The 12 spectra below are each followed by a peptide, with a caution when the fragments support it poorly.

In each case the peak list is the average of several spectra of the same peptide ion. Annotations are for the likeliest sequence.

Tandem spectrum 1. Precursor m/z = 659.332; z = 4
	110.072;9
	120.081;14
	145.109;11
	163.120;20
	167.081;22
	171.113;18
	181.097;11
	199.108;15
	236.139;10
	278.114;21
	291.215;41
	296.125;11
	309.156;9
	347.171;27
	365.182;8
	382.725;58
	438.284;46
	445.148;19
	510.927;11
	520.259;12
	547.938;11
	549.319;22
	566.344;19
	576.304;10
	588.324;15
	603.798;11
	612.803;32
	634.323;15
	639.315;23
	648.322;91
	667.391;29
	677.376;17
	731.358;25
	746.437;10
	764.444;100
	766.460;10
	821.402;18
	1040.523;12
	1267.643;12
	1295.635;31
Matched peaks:
ion	m/z
y1 +K(+144.10)	291.215
y2 +F	438.284
y3 +Q	566.344
y4 +T	667.391
y5 +P	764.444
y5^2+	382.725
b4	588.324
b8	1040.523
b10^2+ +PS	612.803
b11 +A	1295.635
b11^2+	648.322
y3-NH3	549.319
y5-H2O	746.437
b10-H2O^2+	603.798
b11-H2O^2+	639.315
b13-H3PO4^2+	731.358
a11	1267.643
int. PT-CO	171.113
int. PT-H2O	181.097
int. PT	199.108
F immonium	120.081
intact tag	145.109
Ranking: {"(+144.10)-EASRPPEEPSAPS(+79.97)PTLPTQFK(+144.10)": "probable, 95%"}
Protein: Negative elongation factor A (Nelfa, Q8BG30)
Order not shown by the fragments: E1-R4, P5-E8, P9-S10, P12-L16

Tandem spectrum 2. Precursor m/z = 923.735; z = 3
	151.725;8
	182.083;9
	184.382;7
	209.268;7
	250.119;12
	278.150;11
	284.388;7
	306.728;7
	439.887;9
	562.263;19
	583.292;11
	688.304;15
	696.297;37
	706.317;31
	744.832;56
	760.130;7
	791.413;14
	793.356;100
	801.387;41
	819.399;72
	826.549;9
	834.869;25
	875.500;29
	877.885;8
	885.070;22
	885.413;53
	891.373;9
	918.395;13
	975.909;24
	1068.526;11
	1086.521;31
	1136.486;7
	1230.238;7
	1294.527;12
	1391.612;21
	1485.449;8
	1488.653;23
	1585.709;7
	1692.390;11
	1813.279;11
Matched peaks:
ion	m/z
y11	1391.612
y11^2+	696.297
y12 +P	1488.653
y12^2+	744.832
y13 +P	1585.709
y13^2+	793.356
y16^2+ +PST(+79.97)	975.909
b5	562.263
b7 +GS	706.317
b8 +L	819.399
y14-H3PO4^2+	834.869
b7-H2O	688.304
b8-H2O	801.387
b11-H3PO4	1086.521
a8	791.413
Ranking: {"(+144.10)-SSGADGSLPST(+79.97)PPPPEEEEDDLYR": "favoured, 70%", "(+144.10)-SSGADGSLPS(+79.97)TPPPPEEEEDDLYR": "outside chance, 15%"}
Protein: Induced myeloid leukemia cell differentiation protein Mcl-1 homolog (Mcl1, P97287)

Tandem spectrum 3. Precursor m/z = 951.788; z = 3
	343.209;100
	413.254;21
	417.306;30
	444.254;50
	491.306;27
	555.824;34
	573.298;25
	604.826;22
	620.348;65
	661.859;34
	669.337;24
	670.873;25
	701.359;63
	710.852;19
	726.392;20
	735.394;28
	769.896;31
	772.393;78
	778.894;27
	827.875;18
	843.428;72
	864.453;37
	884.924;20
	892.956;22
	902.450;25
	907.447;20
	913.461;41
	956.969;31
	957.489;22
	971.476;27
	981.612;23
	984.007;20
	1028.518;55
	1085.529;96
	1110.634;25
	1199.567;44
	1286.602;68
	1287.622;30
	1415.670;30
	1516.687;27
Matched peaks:
ion	m/z
y3 +PAR	343.209
y4 +T	444.254
y5 +E	573.298
y6 +Q	701.359
y7 +A	772.393
y8 +A	843.428
y9 +Q	971.476
y10 +G	1028.518
y11 +G	1085.529
y12 +N	1199.567
y13 +S	1286.602
y14 +E	1415.670
y15 +T	1516.687
b1 +(+144.10)-K(+144.10)	417.306
b8^2+	604.826
b9^2+ +E	669.337
b12^2+ +TES	827.875
b13^2+ +N	884.924
b5-H3PO4^2+	413.254
b7-H3PO4	981.612
b7-H3PO4^2+	491.306
b8-H3PO4	1110.634
b8-H3PO4^2+	555.824
b9-H3PO4^2+	620.348
b10-H3PO4^2+	670.873
b10-H2O^2+	710.852
b11-H3PO4^2+	735.394
b12-H3PO4^2+	778.894
b14-H3PO4^2+	864.453
b15-H3PO4^2+	892.956
b16-H3PO4^2+	956.969
y13 isotope	1287.622
Ranking: {"(+144.10)-K(+144.10)PS(+79.97)LEGVEETESNGGQAAQETPAR": "secure, 99%"}
Protein: Unconventional myosin-IXb (Myo9b, Q9QY06)
Order not shown by the fragments: P2-E8, P22-R24

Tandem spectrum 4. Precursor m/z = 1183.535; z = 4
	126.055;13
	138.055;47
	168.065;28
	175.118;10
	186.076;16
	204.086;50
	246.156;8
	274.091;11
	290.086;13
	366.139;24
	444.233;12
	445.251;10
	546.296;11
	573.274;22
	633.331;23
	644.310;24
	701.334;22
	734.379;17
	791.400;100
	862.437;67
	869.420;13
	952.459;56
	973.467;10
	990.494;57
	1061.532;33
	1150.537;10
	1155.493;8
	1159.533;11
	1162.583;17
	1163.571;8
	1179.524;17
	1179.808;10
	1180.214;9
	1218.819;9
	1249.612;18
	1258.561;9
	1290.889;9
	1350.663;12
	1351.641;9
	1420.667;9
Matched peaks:
ion	m/z
y1 +R	175.118
y2 +A	246.156
y4 +AQ	445.251
y5 +T	546.296
y6 +S	633.331
y7 +T	734.379
y8 +G	791.400
y9 +A	862.437
y10 +Q	990.494
y11 +A	1061.532
y12 +T	1162.583
y13 +S	1249.612
y14 +T	1350.663
b3 +(+144.10)-NGQ	444.233
b4 +E	573.274
b5 +A	644.310
b6 +G	701.334
b8 +PA	869.420
y10-NH3	973.467
b9-H3PO4	952.459
y12 isotope	1163.571
Ranking: {"(+144.10)-NGQEAGPAT(+79.97)PTSTTSHMLASERGETSATQEETSTAQAGTSTAQAR": "outside chance, 35%", "(+144.10)-NGQEAGPATPTSTTSHMLASERGETS(+79.97)ATQEETSTAQAGTSTAQAR": "outside chance, 10%", "(+144.10)-NGQEAGPATPTSTTS(+79.97)HMLASERGETSATQEETSTAQAGTSTAQAR": "outside chance, 10%", "(+144.10)-NGQEAGPATPTSTTSHMLAS(+79.97)ERGETSATQEETSTAQAGTSTAQAR": "outside chance, 10%"}

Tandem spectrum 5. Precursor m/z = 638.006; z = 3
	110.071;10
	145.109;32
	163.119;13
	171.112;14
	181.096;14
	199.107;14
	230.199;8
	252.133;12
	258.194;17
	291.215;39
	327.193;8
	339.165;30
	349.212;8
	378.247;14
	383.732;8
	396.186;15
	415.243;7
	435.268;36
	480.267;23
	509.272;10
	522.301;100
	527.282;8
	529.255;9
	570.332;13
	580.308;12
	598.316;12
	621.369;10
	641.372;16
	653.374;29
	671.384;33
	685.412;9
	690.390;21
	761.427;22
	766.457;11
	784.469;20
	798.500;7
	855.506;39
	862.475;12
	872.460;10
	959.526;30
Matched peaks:
ion	m/z
y1 +K(+144.10)	291.215
y2 +S	378.247
y3 +G	435.268
y4 +S	522.301
y5 +V	621.369
y9^2+	529.255
b1 +(+144.10)-I	258.194
b5	570.332
b6 +T	671.384
b7 +L	784.469
b8 +A	855.506
y6-H3PO4	690.390
y7-H3PO4	761.427
y8-H3PO4	862.475
y9-H3PO4	959.526
y9-H3PO4^2+	480.267
b6-H2O	653.374
b7-H2O	766.457
a1	230.199
int. PT-CO	171.112
int. PT-H2O	181.096
int. PT	199.107
int. PGTGTL	527.282
intact tag	145.109
Ranking: {"(+144.10)-IPGTGTLAPTAS(+79.97)VSGSK(+144.10)": "secure, 98%"}
Protein: Reticulon-2 (Rtn2, O70622)
Order not shown by the fragments: P2-G5, P9-S12

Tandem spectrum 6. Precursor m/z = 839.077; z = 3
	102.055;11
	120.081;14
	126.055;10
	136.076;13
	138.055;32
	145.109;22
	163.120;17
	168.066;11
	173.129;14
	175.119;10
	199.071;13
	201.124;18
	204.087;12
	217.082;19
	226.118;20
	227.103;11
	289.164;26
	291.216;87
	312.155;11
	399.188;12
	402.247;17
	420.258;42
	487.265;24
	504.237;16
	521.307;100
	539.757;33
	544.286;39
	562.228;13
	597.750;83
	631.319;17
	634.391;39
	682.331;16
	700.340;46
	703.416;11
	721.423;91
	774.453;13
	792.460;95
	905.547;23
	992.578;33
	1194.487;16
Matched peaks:
ion	m/z
y1 +K(+144.10)	291.216
y2 +E	420.258
y3 +T	521.307
y4 +L	634.391
y5 +S	721.423
y6 +A	792.460
y7 +L	905.547
y8 +S	992.578
b2 +(+144.10)-GS	289.164
b4 +PT	487.265
b5 +G	544.286
b6 +S	631.319
b11	1194.487
y2-H2O	402.247
y5-H2O	703.416
y6-H2O	774.453
b7-H3PO4	700.340
int. LS-CO	173.129
int. SE-H2O	199.071
int. LS	201.124
int. SE	217.082
E immonium	102.055
intact tag	145.109
Ranking: {"(+144.10)-GSPTGSS(+79.97)PNNASELSLASLTEK(+144.10)": "secure, 98%"}
Protein: Cytospin-B (Specc1, Q5SXY1)
Order not shown by the fragments: G1-S2, P3-T4, S7-A11, S12-L14

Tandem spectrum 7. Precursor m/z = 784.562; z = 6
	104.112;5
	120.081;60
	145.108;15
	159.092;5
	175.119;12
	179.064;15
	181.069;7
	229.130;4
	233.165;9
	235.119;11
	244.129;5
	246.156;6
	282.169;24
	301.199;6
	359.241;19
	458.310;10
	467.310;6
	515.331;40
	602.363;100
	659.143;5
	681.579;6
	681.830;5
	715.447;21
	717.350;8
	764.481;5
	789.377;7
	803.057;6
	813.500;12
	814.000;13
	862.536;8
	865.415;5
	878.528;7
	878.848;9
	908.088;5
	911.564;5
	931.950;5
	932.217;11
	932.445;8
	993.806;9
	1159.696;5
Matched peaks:
ion	m/z
y1 +R	175.119
y2 +A	246.156
y3 +I	359.241
y4 +V	458.310
y5 +G	515.331
y6 +S	602.363
y7 +I	715.447
y14^2+	813.500
b1 +(+144.10)-H	282.169
b6	789.377
b17^3+	803.057
y2-NH3	229.130
int. PH	235.119
int. SGV	244.129
int. PPK(+144.10)	467.310
int. PPK(+144.10)PTV	764.481
F immonium	120.081
W immonium	159.092
intact tag	145.108
y14^2+ isotope	814.000
Ranking: {"(+144.10)-HPHTGDGK(+144.10)EERDK(+144.10)DDQEWESTS(+79.97)PPK(+144.10)PTVFISGVIAR": "favoured, 65%", "(+144.10)-HPHTGDGK(+144.10)EERDK(+144.10)DDQEWES(+79.97)TSPPK(+144.10)PTVFISGVIAR": "outside chance, 20%", "(+144.10)-HPHTGDGK(+144.10)EERDK(+144.10)DDQEWEST(+79.97)SPPK(+144.10)PTVFISGVIAR": "outside chance, 5%"}
Protein: Death-associated protein 1 (Dap, Q91XC8)

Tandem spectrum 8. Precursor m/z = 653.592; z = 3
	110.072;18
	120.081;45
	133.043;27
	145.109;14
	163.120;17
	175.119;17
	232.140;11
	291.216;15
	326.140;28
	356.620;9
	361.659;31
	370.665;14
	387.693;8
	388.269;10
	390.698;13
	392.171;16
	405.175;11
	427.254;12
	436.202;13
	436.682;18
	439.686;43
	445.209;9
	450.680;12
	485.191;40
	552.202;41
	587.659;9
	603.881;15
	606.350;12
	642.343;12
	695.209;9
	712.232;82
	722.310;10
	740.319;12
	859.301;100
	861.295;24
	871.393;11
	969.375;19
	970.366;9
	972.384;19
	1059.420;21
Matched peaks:
ion	m/z
y1 +R	175.119
y2 +G	232.140
y3 +C(+57.02)	392.171
y4 +C(+57.02)	552.202
y5 +C(+57.02)	712.232
y5^2+	356.620
y6 +F	859.301
y7 +L	972.384
y8 +S	1059.420
b6	740.319
b6^2+	370.665
b7^2+ +C(+57.02)	450.680
y5-NH3	695.209
b3-H3PO4	427.254
b5-H2O^2+	326.140
b6-H3PO4	642.343
b6-H2O	722.310
b6-H2O^2+	361.659
b8-H2O	969.375
b8-NH3	970.366
b8-H3PO4^2+	445.209
b8-H2O^2+	485.191
F immonium	120.081
C(cam) immonium	133.043
intact tag	145.109
Ranking: {"(+144.10)-RGS(+79.97)GSAC(+57.02)SLFC(+57.02)C(+57.02)C(+57.02)GR": "probable, 85%", "(+144.10)-RGSGS(+79.97)AC(+57.02)SLFC(+57.02)C(+57.02)C(+57.02)GR": "outside chance, 10%"}
Protein: Mucolipin-1 (Mcoln1, Q99J21)
Order not shown by the fragments: R1-A6

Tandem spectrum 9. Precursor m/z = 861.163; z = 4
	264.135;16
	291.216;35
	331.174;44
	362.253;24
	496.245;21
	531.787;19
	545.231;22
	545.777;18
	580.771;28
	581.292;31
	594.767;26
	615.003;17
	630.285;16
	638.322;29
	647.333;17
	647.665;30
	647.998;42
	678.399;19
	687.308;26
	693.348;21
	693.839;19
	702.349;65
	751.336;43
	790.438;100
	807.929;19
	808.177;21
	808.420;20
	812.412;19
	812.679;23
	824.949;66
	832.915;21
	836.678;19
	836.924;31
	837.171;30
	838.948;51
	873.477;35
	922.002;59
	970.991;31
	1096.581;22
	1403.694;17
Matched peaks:
ion	m/z
y1 +K(+144.10)	291.216
y2 +A	362.253
y6	678.399
y10	1096.581
y14^2+	790.438
y17^2+ +PPS(+79.97)	970.991
y17^3+	647.665
b2 +(+144.10)-AD	331.174
b8^2+	545.231
b9^2+ +V	594.767
b10^2+ +A	630.285
b11^2+ +N	687.308
b12^2+ +Q	751.336
y15-H3PO4^2+	824.949
y16-H3PO4^2+	873.477
y17-H3PO4^2+	922.002
b5-H2O	693.348
b8-H3PO4^2+	496.245
b9-H3PO4^2+	545.777
b10-H3PO4^2+	581.292
b11-H3PO4^2+	638.322
b12-H3PO4	1403.694
b12-H3PO4^2+	702.349
precursor-H3PO4^4+	836.678
y17^3+ isotope	647.998
precursor-H3PO4^4+ isotope	836.924
precursor-H3PO4^4+ 2nd isotope	837.171
Ranking: {"(+144.10)-ADHRSS(+79.97)PNVANQPPS(+79.97)PGGK(+144.10)GPYTSGTAAK(+144.10)": "favoured, 65%", "(+144.10)-ADHRS(+79.97)SPNVANQPPS(+79.97)PGGK(+144.10)GPYTSGTAAK(+144.10)": "outside chance, 25%"}
Protein: Afadin (Afdn, Q9QZQ1)

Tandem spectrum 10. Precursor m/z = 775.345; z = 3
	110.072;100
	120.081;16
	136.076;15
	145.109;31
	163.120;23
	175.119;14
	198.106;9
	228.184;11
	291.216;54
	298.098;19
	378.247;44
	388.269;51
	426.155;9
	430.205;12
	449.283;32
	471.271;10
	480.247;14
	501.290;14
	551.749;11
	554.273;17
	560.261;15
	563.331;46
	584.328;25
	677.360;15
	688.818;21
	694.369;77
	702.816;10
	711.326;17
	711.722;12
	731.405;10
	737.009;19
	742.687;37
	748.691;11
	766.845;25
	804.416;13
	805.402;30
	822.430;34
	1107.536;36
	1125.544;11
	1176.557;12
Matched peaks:
ion	m/z
y1 +K(+144.10)	291.216
y2 +S	378.247
y3 +A	449.283
y4 +N	563.331
y5 +M	694.369
y6 +Q	822.430
y7^2+ +H	480.247
y8^2+ +C(+57.02)	560.261
b3 +(+144.10)-RAE	501.290
y6-H2O	804.416
y6-NH3	805.402
y8-NH3^2+	551.749
b4-H3PO4	584.328
b5-H3PO4	731.405
b9-H3PO4	1107.536
b9-H3PO4^2+	554.273
b11-H3PO4^2+	702.816
b12-H3PO4^2+	766.845
precursor-H3PO4^3+	742.687
int. C(+57.02)H	298.098
int. C(+57.02)HQ	426.155
H immonium	110.072
F immonium	120.081
intact tag	145.109
Ranking: {"(+144.10)-RAET(+79.97)FGGFDC(+57.02)HQMNASK(+144.10)": "secure, 99%"}
Protein: A-kinase anchor protein 13 (Akap13, E9Q394)
Order not shown by the fragments: R1-E3, T4-D9

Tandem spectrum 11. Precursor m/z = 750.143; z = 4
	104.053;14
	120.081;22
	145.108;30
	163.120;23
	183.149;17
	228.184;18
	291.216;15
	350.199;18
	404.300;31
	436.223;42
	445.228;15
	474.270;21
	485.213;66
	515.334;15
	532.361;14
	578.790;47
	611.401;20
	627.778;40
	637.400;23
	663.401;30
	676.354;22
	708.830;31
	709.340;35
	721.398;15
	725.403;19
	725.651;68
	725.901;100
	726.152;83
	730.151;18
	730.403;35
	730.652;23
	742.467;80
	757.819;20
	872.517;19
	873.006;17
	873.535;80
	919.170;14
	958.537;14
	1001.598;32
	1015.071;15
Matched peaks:
ion	m/z
y2 +K(+144.10)I	404.300
y3 +Q	532.361
y4 +M	663.401
y6 +PL	873.535
y8 +GA	1001.598
y9^2+ +K(+144.10)	637.400
y11^2+ +PL	742.467
y13^2+ +ME	872.517
y15^2+ +GD	958.537
y16^2+ +L	1015.071
b3 +(+144.10)-TLD	474.270
b7^2+	485.213
b10^2+ +LGD	627.778
b12^2+ +ME	757.819
y3-NH3	515.334
b5-H3PO4^2+	350.199
b7-H3PO4^2+	436.223
b10-H3PO4^2+	578.790
b12-H3PO4^2+	708.830
precursor-H3PO4^4+	725.651
int. PLK(+144.10)GA	611.401
M immonium	104.053
intact tag	145.108
b12-H3PO4^2+ isotope	709.340
precursor-H3PO4^4+ isotope	725.901
precursor-H3PO4^4+ 2nd isotope	726.152
y13^2+ isotope	873.006
Ranking: {"(+144.10)-TLDRS(+79.97)GDLGDMEPLK(+144.10)GAPLMQK(+144.10)I": "probable, 95%"}
Protein: Catenin delta-1 (Ctnnd1, P30999)
Order not shown by the fragments: T1-D3, R4-D7, G9-D10, M11-E12, P13-L14, G16-A17, P18-L19, K22-I23

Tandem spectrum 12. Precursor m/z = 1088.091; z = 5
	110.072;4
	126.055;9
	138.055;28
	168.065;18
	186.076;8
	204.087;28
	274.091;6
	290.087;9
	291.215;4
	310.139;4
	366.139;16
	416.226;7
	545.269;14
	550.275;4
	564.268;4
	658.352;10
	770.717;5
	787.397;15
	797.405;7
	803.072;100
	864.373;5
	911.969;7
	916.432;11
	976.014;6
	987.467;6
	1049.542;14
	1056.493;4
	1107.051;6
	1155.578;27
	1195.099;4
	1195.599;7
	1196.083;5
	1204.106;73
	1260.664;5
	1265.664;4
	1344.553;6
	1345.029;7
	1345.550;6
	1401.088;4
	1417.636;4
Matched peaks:
ion	m/z
y7	797.405
y11	1265.664
y16^2+	911.969
y17^2+ +Q	976.014
y18^2+ +F	1049.542
y19^2+ +D	1107.051
y20^2+ +P	1155.578
y20^3+	770.717
y21^2+ +P	1204.106
y21^3+	803.072
y22^2+ +L	1260.664
b3 +(+144.10)-EAA	416.226
b4 +E	545.269
b5 +L	658.352
b6 +E	787.397
b7 +E	916.432
b8 +A	987.467
y21-H2O^2+	1195.099
y21-NH3^2+	1195.599
b9-H3PO4	1056.493
int. PPD	310.139
H immonium	110.072
y21-NH3^2+ isotope	1196.083
Ranking: {"(+144.10)-EAAELEEAS(+79.97)AESEDEMTHPEGVAS(+79.97)LLPPDFQSSLNRPELELSTHSPR": "outside chance, 30%", "(+144.10)-EAAELEEAS(+79.97)AES(+79.97)EDEMTHPEGVASLLPPDFQSSLNRPELELSTHSPR": "outside chance, 25%", "(+144.10)-EAAELEEASAES(+79.97)EDEMTHPEGVAS(+79.97)LLPPDFQSSLNRPELELSTHSPR": "outside chance, 15%", "(+144.10)-EAAELEEAS(+79.97)AESEDEMT(+79.97)HPEGVASLLPPDFQSSLNRPELELSTHSPR": "outside chance, 10%"}

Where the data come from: The biological material was derived from Mus musculus. Note that fragmentation was by HCD.